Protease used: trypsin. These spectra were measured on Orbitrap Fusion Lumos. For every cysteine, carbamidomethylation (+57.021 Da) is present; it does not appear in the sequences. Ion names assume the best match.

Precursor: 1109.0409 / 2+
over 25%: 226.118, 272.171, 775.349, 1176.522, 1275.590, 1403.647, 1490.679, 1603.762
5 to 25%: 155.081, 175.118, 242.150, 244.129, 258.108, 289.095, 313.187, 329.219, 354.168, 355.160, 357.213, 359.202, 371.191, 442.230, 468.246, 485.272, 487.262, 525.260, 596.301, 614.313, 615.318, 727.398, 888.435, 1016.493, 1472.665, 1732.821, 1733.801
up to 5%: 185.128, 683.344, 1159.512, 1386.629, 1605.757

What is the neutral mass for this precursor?
2216.067 Da, found by subtracting 1.00728 from the m/z and multiplying the difference by 2.

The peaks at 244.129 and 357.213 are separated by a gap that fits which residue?
Observed difference: 113.084. Matching residue: leucine or isoleucine (L/I). Residue mass: 113.084.

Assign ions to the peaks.
175.118: y1 +R, 272.171: y2 +P, 359.202: y3 +S, 487.262: y4 +Q, 615.318: y5 +Q, 775.349: y6 +C, 888.435: y7 +L, 1016.493: y8 +Q, 1176.522: y9 +C, 1275.590: y10 +V, 1403.647: y11 +Q, 1490.679: y12 +S, 1603.762: y13 +I, 1732.821: y14 +E, 244.129: b3 +ATA, 357.213: b4 +L, 485.272: b5 +Q, 614.313: b6 +E, 727.398: b7 +I, 1386.629: y11-NH3, 1472.665: y12-H2O, 155.081: b2-H2O, 226.118: b3-H2O, 468.246: b5-NH3, 596.301: b6-H2O, 329.219: a4, 185.128: int AL, 242.150: int LQ, 258.108: int QE, 289.095: int CQ, 313.187: int ALQ, 371.191: int LQE, 442.230: int ALQE

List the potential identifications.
{"ATALQEISQVCQLCQQSPR": "99%"}

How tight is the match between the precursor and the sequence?
Error -0.2 ppm vs. calculated m/z 1109.0412.

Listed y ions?
y1, y2, y3, y4, y5, y6, y7, y8, y9, y10, y11, y12, y13 and y14.

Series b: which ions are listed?
b3, b4, b5, b6 and b7.